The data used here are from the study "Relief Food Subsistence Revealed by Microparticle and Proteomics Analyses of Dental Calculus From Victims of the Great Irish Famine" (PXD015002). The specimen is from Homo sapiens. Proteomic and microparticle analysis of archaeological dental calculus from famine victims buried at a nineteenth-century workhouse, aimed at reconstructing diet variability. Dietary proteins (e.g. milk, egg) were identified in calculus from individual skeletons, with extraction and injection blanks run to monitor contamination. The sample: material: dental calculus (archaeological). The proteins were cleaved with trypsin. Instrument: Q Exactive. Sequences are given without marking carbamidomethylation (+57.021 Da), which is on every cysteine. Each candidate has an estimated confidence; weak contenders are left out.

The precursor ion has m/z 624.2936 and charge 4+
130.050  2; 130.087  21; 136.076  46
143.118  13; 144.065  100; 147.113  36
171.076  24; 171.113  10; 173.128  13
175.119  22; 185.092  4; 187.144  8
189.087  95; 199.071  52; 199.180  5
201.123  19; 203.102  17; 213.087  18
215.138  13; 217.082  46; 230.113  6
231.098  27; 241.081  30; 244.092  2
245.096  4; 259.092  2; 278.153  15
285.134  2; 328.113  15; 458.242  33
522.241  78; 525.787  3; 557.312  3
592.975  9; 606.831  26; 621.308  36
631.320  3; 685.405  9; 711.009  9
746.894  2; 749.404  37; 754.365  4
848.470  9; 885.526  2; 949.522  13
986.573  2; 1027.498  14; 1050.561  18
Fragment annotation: 147.113 y1 +K | 278.153 y2 +M | 522.241 y4 +PM[+15.9949] | 621.308 y5 +V | 749.404 y6 +K | 848.470 y7 +V | 949.522 y8 +T | 1050.561 y9 +T | 525.787 y9(2+) | 217.082 b2 +DT | 130.087 y1-NH3 | 458.242 y4-CH4SO | 557.312 y5-CH4SO | 685.405 y6-CH4SO | 885.526 y8-CH4SO | 986.573 y9-CH4SO | 199.071 b2-H2O | 328.113 b3-H2O | 189.087 a2 | 173.128 int VT-CO | 185.092 int TT-H2O | 201.123 int VT | 203.102 int TT | 213.087 int TE-H2O | 231.098 int TE | 241.081 int EE-H2O | 244.092 int DQ | 245.096 int PM[+15.9949] | 259.092 int EE | 285.134 int FH
Possible sequences:
- DTEEEDFHVDQVTTVKVPM[+15.9949]MK [80%]
- DTEEEDFHVDQVTTVKVPMM[+15.9949]K [10%]
Too few site-determining ions to place the modification firmly.
From protein: Alpha-1-antitrypsin (SERPINA1, P01009); Measured neutral mass: 2493.145 Da